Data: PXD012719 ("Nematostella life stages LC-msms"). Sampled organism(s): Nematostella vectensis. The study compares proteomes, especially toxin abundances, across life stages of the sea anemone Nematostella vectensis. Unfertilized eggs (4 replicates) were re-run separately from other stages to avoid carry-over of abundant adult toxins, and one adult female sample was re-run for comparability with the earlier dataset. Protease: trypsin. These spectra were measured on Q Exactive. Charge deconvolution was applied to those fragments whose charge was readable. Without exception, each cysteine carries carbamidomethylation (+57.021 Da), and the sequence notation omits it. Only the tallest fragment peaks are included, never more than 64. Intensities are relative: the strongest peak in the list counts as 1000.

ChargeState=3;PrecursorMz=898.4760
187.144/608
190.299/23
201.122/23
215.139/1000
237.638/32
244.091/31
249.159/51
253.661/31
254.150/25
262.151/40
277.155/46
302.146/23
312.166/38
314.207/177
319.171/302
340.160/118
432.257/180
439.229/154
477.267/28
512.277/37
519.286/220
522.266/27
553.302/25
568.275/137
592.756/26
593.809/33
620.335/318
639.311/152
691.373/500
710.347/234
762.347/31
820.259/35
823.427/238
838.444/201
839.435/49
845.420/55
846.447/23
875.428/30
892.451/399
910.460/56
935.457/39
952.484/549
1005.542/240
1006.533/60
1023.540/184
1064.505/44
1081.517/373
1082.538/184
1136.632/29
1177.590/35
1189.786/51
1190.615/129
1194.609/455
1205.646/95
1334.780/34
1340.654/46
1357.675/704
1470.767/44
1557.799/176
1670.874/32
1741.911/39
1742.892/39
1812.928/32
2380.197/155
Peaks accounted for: {"215.139": "b2", "1357.675": "y12", "187.144": "a2", "952.484": "y9", "691.373": "y7", "1194.609": "y11", "1081.517": "y10", "620.335": "y6", "319.171": "y3", "1005.542": "b12-H2O", "519.286": "y5", "838.444": "y8", "1023.540": "b12", "432.257": "y4", "314.207": "b3", "1557.799": "y14", "2380.197": "y24", "439.229": "int PGGGAV", "1190.615": "y24++", "340.160": "int PGGGA", "1205.646": "b14-H2O", "249.159": "int IY-CO", "277.155": "int IY", "1340.654": "y12-NH3", "1064.505": "y10-NH3", "1470.767": "y13", "262.151": "y2", "935.457": "y9-NH3", "1177.590": "y11-NH3", "1670.874": "y15", "1812.928": "y17", "244.091": "int EN", "1136.632": "b13", "477.267": "int LSIY", "254.150": "int VPG", "201.122": "int LS", "302.146": "y3-NH3"}
Sequence: TLVPGGGAVEAALSIYLENFATSLGSR, 99%
Modified residues: none | Formula: C120H193N31O39 | Species: Nematostella vectensis | Observed mass: 2692.406 Da | Order taken from the database: T1-L2, P4-E10, S26-R27